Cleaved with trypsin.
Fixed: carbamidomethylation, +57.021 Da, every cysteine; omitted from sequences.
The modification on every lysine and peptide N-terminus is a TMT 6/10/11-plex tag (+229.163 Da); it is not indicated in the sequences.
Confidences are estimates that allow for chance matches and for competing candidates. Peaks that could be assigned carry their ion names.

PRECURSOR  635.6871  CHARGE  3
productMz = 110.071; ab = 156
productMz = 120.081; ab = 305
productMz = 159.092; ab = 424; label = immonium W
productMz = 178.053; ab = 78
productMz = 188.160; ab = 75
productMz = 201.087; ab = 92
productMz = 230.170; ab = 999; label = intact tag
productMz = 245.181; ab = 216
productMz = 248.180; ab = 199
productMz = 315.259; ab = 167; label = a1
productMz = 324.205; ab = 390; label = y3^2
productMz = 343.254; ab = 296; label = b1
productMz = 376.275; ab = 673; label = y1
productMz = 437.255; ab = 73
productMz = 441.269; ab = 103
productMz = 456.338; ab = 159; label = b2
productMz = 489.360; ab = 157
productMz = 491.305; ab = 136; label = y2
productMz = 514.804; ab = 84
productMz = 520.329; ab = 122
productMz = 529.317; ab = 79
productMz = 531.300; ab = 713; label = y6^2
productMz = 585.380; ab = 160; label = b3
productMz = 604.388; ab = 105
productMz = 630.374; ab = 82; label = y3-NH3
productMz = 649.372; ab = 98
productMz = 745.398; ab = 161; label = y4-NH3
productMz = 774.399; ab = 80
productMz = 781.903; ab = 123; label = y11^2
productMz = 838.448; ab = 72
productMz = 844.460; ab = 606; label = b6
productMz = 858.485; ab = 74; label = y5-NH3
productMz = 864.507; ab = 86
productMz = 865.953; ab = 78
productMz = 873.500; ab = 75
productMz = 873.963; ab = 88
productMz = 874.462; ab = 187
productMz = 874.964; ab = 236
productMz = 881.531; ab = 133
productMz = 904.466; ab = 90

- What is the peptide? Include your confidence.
  LIESGDWLDRDK - 0.99

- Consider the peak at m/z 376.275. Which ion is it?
  Identity of m/z 376.275: y1 - the last residue (K), charge 1+.